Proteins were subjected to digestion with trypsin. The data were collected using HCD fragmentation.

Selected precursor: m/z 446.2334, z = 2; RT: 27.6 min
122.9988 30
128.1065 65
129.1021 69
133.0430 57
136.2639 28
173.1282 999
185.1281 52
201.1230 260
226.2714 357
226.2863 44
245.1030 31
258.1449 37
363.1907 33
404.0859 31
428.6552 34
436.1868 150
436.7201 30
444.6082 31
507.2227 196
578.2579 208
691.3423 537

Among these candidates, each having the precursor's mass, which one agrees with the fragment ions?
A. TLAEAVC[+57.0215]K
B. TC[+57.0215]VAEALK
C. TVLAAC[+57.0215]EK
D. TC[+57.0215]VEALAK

Answer: C
b and y ions that find a matching peak: 0 for A, 0 for B, 5 for C and 0 for D.

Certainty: almost certain, 99%
Peak labels: a2 = 173.13 | y6 = 691.34 | b2 = 201.12 | y5 = 578.26 | y4 = 507.22 | y3 = 436.19 | y1-H2O = 129.10 | immonium C(cam) = 133.04 | int LA = 185.13 | y2-H2O = 258.14